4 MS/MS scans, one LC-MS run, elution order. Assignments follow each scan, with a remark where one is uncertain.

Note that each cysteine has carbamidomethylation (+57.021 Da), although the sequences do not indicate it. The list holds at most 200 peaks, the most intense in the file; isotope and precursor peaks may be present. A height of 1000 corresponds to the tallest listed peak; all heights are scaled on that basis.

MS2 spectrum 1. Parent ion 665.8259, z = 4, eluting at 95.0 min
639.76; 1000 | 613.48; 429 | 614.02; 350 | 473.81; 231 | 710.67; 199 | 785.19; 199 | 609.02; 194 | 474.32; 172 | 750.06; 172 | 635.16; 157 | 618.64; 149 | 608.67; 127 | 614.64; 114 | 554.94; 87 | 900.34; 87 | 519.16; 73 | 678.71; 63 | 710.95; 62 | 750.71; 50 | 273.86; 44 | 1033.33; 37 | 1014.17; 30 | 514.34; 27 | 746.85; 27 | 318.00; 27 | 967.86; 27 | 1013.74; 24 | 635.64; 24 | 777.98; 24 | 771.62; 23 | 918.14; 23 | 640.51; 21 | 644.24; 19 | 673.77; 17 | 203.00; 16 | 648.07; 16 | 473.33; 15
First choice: no reliable match

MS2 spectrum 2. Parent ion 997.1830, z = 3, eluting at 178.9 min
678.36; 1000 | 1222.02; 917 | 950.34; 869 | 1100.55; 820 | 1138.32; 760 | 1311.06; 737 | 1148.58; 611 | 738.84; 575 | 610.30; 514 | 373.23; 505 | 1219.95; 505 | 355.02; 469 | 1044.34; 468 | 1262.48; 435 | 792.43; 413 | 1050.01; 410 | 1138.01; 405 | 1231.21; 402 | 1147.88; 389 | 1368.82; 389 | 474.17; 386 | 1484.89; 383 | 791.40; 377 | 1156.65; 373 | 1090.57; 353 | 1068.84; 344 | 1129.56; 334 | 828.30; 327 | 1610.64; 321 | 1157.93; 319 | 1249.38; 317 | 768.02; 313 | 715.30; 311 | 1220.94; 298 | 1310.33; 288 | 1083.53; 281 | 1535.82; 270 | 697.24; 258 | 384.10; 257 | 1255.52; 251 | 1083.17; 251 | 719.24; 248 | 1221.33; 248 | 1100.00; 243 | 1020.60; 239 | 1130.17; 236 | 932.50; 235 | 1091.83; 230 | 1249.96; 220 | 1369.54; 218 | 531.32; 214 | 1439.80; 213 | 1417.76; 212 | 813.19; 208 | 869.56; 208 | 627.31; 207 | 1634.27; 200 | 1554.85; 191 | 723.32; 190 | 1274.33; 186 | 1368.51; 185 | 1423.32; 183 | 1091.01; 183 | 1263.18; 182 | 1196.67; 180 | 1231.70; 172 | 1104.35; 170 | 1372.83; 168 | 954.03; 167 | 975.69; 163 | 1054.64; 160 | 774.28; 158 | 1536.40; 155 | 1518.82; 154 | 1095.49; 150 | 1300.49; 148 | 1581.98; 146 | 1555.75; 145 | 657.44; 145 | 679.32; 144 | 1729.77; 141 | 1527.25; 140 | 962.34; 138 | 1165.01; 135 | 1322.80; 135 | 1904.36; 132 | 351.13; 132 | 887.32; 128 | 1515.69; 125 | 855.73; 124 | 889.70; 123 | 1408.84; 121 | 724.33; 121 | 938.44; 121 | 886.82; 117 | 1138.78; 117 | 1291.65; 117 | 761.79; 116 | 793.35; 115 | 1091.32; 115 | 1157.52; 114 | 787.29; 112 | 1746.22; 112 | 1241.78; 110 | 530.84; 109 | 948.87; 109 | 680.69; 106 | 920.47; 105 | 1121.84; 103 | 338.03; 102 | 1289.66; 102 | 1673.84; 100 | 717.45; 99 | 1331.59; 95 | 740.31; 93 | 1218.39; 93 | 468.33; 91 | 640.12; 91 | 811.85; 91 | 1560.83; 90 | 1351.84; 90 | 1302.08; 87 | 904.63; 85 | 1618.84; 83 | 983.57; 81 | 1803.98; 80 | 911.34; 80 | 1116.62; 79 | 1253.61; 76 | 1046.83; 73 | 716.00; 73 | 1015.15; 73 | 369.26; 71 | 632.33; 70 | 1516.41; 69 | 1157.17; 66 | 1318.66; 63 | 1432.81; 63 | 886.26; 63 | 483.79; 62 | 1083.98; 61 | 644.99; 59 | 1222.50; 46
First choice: AGGKTQTAPVATPQELADYDAIIFGTPTR
Reliability: 0.90
Bond coverage: 14 of 28
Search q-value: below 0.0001
Explained peaks:
ion	m/z
y3	373.23
y4	474.17
y5	531.32
b7-NH3 or y11²⁺	627.31
y6	678.36
y6 isotope	679.32
b8	715.30
y7	791.40
y8	904.63
b10	911.34
b19²⁺	950.34
y17²⁺	954.03
y9	975.69
b12	1083.53
y10	1090.57
b22-H2O²⁺	1091.01
b22²⁺	1100.00
y21²⁺	1138.32
b23²⁺	1156.65
y11	1253.61
y12	1368.82
y13	1439.80

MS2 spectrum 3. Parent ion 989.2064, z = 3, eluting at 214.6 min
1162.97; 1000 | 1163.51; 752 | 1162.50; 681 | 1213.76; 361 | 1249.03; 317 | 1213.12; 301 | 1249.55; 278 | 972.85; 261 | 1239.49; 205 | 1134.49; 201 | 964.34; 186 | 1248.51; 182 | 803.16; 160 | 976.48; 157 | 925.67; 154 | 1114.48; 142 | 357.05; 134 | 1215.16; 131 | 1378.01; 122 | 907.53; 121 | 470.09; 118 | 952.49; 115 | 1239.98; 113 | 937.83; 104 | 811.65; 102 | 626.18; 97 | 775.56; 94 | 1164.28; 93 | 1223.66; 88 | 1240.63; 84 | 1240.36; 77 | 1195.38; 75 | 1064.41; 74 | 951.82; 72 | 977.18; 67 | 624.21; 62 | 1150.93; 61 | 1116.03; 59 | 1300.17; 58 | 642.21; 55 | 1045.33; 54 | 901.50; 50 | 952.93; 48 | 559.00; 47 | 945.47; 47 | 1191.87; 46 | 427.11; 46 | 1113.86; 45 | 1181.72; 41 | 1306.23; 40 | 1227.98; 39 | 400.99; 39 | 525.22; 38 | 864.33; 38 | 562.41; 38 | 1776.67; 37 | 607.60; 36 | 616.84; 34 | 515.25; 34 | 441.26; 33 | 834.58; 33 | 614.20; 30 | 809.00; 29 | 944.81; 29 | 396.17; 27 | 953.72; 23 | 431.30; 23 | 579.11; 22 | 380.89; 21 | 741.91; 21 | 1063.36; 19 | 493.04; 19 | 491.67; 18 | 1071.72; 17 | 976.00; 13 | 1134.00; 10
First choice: DIQLATPPQVGAPATEYAALAELKAIASR
Reliability: 0.90
Bond coverage: 8 of 28
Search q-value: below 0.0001
Explained peaks:
ion	m/z
b3	357.05
b4	470.09
a6	614.20
b6-H2O	624.21
b6	642.21
y23³⁺	775.56
y19²⁺	952.49
b9	964.34
b10	1063.36
y22²⁺	1114.48
y23²⁺	1162.97
a12	1163.51
y24²⁺	1213.12
y12	1213.76
y25-H2O²⁺	1239.49
y25²⁺	1249.03

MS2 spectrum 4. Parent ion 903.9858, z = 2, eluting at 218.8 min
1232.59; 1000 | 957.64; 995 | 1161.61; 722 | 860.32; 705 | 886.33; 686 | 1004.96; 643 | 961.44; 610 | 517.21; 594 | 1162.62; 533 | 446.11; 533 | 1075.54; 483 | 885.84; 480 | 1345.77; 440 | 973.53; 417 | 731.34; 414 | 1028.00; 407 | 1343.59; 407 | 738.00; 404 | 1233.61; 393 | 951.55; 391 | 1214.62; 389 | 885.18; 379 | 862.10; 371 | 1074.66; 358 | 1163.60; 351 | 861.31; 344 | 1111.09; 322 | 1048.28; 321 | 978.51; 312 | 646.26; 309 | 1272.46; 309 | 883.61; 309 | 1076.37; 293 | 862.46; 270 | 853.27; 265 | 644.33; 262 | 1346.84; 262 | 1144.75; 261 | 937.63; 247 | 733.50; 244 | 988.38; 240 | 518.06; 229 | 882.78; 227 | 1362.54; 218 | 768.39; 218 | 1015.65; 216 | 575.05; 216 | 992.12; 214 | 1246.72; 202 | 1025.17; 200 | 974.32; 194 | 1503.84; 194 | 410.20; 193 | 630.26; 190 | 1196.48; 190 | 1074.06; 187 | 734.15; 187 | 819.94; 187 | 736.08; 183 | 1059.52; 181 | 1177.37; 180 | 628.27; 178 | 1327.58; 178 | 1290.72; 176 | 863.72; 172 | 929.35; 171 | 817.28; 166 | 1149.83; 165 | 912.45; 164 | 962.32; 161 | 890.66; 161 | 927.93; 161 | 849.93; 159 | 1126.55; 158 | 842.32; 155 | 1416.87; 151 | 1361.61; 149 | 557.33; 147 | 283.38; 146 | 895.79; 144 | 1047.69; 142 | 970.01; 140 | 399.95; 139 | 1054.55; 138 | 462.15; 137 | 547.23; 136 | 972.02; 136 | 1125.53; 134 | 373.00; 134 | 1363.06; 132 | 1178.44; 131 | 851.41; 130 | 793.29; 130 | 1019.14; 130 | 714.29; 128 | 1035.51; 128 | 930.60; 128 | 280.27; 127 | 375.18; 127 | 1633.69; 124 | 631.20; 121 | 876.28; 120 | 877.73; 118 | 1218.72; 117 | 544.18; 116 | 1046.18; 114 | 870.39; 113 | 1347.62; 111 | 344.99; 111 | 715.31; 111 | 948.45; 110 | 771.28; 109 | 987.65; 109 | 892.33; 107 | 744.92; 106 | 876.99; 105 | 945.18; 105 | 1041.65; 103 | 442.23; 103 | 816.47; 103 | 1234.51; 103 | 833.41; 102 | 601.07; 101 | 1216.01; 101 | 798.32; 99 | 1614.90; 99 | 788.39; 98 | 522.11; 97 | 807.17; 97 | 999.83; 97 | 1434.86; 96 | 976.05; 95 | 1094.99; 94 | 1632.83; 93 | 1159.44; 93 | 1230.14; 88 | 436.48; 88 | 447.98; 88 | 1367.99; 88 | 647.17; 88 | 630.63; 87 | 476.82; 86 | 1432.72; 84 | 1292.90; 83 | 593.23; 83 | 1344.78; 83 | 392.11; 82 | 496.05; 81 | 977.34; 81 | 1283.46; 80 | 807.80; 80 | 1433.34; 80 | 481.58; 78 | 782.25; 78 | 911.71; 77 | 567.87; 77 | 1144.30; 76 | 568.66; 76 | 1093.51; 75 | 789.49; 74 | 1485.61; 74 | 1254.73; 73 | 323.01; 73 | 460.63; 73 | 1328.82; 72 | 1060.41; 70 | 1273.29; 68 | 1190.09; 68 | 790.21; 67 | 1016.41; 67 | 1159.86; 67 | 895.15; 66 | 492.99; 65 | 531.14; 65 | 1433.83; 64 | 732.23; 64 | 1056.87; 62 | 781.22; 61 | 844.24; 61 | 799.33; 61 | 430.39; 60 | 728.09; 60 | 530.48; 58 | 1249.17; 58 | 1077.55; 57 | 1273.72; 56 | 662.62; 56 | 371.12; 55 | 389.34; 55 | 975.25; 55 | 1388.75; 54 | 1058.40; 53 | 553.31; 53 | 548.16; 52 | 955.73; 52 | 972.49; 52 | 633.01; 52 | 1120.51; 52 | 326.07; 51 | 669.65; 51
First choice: VGFSALASTIETLAAAER
Reliability: 0.99
Bond coverage: 13 of 17
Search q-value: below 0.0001
Explained peaks:
ion	m/z
b4-H2O	373.00
y3	375.18
y4	446.11
b5	462.15
y5	517.21
y5 isotope	518.06
a6	547.23
b6-H2O	557.33
b7-H2O	628.27
y6	630.26
b7	646.26
b7 isotope	647.17
y7	731.34
y7 isotope	732.23
b8	733.50
b9-H2O	816.47
y8	860.32
y8 isotope	861.31
y9	973.53
b11-H2O	1058.40
y10	1074.66
y11	1161.61
y11 isotope	1162.62
y12	1232.59
y12 isotope	1233.61
b13	1290.72
y13	1345.77
y13 isotope	1346.84
b14	1361.61
y14	1416.87
b15	1432.72
y15 or b16	1503.84
b17	1632.83

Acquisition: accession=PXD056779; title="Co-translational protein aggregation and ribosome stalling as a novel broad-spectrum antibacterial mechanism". Species sampled: Escherichia coli. Conditions of this sample: material: cells. Peptides were generated by digestion with trypsin. Instrument | LTQ Orbitrap Elite. Fragment masses are of low resolution, good to about 0.5 m/z.